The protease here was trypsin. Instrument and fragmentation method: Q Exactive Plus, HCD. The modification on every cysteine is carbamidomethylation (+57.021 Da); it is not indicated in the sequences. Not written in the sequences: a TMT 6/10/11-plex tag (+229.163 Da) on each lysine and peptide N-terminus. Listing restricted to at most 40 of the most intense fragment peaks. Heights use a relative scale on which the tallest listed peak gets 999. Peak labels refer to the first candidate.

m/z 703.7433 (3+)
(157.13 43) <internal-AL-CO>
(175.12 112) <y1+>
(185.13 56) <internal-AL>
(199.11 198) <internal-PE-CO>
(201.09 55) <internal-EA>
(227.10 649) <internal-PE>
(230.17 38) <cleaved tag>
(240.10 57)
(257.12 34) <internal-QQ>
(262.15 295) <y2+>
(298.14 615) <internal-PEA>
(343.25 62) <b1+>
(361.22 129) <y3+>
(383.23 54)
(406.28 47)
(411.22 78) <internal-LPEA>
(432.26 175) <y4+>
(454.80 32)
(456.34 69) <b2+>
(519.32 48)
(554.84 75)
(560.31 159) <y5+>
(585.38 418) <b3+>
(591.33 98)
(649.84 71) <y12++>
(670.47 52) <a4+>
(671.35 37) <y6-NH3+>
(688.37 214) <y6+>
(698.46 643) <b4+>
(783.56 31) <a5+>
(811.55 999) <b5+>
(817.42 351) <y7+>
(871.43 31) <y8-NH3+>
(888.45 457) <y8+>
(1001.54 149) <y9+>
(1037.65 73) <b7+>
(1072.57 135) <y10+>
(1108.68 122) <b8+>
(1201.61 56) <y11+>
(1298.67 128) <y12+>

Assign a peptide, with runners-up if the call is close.
LLEILPEALAEQQAVSR (firm)